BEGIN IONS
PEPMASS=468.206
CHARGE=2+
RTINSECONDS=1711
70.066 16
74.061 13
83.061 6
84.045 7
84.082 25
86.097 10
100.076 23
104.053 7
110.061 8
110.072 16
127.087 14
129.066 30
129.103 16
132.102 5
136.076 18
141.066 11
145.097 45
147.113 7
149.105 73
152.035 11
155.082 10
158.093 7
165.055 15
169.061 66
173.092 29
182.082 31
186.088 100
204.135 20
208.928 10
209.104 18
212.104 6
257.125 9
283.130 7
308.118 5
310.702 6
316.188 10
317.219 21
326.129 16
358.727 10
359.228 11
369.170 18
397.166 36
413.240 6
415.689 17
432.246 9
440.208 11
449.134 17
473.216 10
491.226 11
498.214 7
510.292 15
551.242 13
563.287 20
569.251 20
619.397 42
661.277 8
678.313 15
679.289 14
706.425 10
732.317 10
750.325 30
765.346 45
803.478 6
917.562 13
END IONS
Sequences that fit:
  GQAGMHATY	secure, 99%
Mods: none; Intensity explained: 36%; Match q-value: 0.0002; Protein: Mitochondrial import receptor subunit TOM40 homolog (TOMM40, O96008); Location: 266-274; Species: Homo sapiens; Precursor neutral mass: 934.397 Da; Stretches of unproven order: G1-Q2, G4-M5, H6-A7
Fragment annotation:
  186.09 b2+
  169.06 b2-NH3+
  397.17 internal AGMH
  182.08 y1+
  750.33 y7+
  136.08 imm. Y
  326.13 internal GMH
  110.07 imm. H
  679.29 y6+
  74.06 imm. T
  491.23 y4+
  473.22 y4-H2O+
  732.32 y7-H2O+
  257.13 b3+
  661.28 y6-H2O+
  283.13 y2+
  84.05 imm. Q-NH3
  104.05 imm. M
  158.09 a2+
Apparently also in the isolation window: KPKAPPPSL (2+), giving y1+ 132.10, y3+ 316.19, y4+ 413.24, y5+ 510.29, b6+ 619.40, b8+ 803.48

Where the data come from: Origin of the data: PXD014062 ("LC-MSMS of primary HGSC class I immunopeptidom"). Taxon: Homo sapiens. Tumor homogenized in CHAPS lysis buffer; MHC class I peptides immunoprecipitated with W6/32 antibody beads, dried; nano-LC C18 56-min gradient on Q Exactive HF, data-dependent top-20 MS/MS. Conditions of this sample: material: ovarian tumor tissue; clinical group: high-grade serous ovarian carcinoma; extract: MHC class I immunoprecipitated peptides (W6/32). The peptides went into the measurement without being digested by a protease. Instrument = Q Exactive HF.